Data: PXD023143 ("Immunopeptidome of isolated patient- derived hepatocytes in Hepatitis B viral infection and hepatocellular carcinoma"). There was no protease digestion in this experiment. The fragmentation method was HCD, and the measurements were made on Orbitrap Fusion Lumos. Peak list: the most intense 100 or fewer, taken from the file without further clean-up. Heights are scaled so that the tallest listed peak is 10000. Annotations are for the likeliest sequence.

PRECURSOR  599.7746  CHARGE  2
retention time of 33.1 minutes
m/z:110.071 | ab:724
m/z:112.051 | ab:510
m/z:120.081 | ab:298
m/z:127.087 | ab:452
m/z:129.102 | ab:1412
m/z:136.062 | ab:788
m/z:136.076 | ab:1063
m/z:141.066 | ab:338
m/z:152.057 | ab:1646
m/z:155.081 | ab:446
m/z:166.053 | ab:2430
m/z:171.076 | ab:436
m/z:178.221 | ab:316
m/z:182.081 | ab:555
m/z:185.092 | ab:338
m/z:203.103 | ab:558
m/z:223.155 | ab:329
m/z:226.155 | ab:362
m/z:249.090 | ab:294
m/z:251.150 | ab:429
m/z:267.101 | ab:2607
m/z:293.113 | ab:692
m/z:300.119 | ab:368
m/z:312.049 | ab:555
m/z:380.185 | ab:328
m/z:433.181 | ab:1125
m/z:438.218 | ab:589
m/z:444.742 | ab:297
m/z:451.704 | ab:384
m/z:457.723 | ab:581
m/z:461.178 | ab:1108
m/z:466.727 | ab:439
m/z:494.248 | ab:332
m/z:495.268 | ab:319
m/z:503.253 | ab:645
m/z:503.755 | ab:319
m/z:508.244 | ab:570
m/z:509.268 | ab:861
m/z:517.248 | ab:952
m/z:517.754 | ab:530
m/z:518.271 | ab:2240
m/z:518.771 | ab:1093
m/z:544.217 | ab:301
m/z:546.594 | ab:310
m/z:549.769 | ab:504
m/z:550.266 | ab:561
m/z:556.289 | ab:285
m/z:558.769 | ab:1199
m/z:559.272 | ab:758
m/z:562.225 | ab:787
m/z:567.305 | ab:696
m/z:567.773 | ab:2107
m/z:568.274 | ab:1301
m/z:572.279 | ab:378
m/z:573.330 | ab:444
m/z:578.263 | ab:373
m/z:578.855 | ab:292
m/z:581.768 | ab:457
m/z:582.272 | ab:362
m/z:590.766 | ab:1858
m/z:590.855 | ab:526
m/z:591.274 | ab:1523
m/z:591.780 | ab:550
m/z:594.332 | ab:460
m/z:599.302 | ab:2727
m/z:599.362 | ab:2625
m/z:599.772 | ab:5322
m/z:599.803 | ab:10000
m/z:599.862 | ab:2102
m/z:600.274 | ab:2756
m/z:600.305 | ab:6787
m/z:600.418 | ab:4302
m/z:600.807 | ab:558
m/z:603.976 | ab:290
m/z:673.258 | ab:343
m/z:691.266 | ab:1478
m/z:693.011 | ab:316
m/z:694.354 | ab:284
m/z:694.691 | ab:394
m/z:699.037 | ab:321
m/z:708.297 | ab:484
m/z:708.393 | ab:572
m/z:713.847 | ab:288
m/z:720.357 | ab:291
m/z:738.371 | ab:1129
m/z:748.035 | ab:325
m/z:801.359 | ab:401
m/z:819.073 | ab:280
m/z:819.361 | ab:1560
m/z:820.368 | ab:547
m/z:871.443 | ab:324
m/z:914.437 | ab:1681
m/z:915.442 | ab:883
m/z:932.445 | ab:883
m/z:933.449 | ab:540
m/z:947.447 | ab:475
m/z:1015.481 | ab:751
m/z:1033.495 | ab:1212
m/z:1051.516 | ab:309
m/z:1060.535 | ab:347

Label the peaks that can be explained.
Imm-H 110.071 | y1 166.053 | y2-CH4SO 203.103 | y2-H2O 249.090 | y2 267.101 | y3 380.185 | a4 433.181 | y7++ 438.218 | b8-H2O++ 457.723 | b4 461.178 | b8++ 466.727 | b9-H2O++ 508.244 | b9++ 517.248 | b9++ isotope 517.754 | b5-H2O 544.217 | b5 562.225 | parent-CH4SO++ 567.773 | parent-CH4SO++ isotope 568.274 | parent-H2O++ 590.766 | parent++ 599.772 | parent++ isotope 600.274 | b6-H2O 673.258 | b6 691.266 | y6-H2O 720.357 | y6 738.371 | b7-H2O 801.359 | b7 819.361 | b7 isotope 820.368 | b8-H2O 914.437 | b8-H2O isotope 915.442 | b8 932.445 | b8 isotope 933.449 | b9-H2O 1015.481 | b9 1033.495

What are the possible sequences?
[-17.0265]-QPDHTEKLTM[+15.9949] (99%)

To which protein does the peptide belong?
Methionine synthase (MTR, Q99707), residues 1180 to 1189.

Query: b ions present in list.
b4, b5, b6, b7, b8 and b9.

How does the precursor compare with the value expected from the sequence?
Expected m/z 599.7741; deviation +0.9 ppm.